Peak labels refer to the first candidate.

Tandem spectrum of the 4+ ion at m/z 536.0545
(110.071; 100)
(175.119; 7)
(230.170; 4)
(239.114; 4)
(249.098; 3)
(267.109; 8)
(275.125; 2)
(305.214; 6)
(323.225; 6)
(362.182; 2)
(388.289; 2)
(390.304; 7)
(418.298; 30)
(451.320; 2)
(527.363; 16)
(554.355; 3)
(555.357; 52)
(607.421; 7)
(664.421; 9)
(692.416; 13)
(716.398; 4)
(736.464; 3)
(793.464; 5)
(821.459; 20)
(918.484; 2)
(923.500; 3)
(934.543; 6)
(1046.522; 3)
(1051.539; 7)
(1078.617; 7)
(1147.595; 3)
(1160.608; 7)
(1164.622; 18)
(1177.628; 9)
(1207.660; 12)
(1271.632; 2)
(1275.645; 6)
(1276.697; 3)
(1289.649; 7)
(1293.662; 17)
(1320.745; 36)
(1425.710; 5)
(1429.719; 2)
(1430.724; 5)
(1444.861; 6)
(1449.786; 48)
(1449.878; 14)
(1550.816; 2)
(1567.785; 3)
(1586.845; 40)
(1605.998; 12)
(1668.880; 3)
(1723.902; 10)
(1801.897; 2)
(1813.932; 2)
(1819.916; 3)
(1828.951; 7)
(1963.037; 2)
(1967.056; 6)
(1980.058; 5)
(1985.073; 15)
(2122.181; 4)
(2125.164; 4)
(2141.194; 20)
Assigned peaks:
y1+	175.119
y2+	607.421
y3+	736.464
y6+	1078.617
y7+	1207.660
y8+	1320.745
y9+	1449.786
y10+	1586.845
y11+	1723.902
b1+	418.298
b2+	555.357
b3+	692.416
b4+	821.459
b5+	934.543
b7+	1177.628
b8+	1276.697
y9-H2O++	716.398
b7-NH3+	1160.608
a1+	390.304
a2+	527.363
a3+	664.421
a4+	793.464
parent+	2141.194
int(HE-CO)	239.114
int(HE-H2O)	249.098
int(HE)	267.109
int(HH)	275.125
immonium H	110.071
whole tag	305.214
What it could be:
1. [TMTpro]-LHHELENVEEK[TMTpro]R | very high, 99%
Modifications: a TMTpro tag on the N-terminus and a TMTpro tag on K11
Elemental formula: C81[13C]14H155N23[15N]4O28
Monoisotopic mass: 2140.1886 Da
Error: +0.1 ppm
Intensity explained: 72%
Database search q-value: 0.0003
Protein match: MTCL family member 3 (Mtcl3, A0ABK0L8H3)
Location: 448-459
Protein's organism: Rattus norvegicus

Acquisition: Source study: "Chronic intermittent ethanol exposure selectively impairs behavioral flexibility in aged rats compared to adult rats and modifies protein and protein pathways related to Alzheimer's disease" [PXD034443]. The sample analysed here came from Rattus norvegicus. Recorded for this sample: material: hippocampus; time: young adult (8 weeks old at start); tmt mix: ethanol gavage and water gavage rats; fraction: 19. The peptides come from proteins digested with trypsin. Which instrument? Q Exactive HF.